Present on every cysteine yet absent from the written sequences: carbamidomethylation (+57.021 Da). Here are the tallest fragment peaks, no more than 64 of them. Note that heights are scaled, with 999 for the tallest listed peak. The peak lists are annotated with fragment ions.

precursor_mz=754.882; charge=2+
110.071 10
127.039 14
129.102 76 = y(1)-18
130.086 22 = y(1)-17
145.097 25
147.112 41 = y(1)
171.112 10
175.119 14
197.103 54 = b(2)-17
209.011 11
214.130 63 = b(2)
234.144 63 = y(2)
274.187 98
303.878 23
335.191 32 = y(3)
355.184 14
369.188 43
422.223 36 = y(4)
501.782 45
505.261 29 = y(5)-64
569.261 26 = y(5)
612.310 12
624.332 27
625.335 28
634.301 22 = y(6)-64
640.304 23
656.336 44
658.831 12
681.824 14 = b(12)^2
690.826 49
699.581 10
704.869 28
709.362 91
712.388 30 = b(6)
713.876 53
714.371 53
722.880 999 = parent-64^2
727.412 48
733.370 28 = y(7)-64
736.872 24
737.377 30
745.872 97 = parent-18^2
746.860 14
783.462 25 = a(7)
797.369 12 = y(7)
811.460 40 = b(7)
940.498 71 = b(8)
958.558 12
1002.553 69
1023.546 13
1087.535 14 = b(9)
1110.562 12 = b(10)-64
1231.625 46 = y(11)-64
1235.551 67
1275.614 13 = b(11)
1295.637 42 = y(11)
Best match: GRPCKIVEM[Oxidation]STSK
Confidence: 99%
Mods: oxidation on M9
Formula: C61H109N19O21S2
Calculated mass: 1507.7487 Da
Bond coverage: 8 of 12
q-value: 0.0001
Measured neutral mass: 1507.749 Da
Residues whose order the peaks leave open: G1-R2, P3-I6

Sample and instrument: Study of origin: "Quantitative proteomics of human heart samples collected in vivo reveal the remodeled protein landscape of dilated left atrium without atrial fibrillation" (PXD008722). Organism of origin: Homo sapiens. Tissue homogenized, TCA precipitated, reduced/alkylated, Lys-C/trypsin in-solution digest, C18 SepPak desalting, high-pH reversed-phase prefractionation into 12 fractions; nano-LC C18 1 h gradient, Q Exactive HF, positive ESI, data-dependent Top12 HCD. Conditions of this sample: material: right atrium biopsy; clinical group: mitral valve regurgitation; fraction: 2. Peptides were generated by digestion with trypsin. The method of fragmentation was HCD.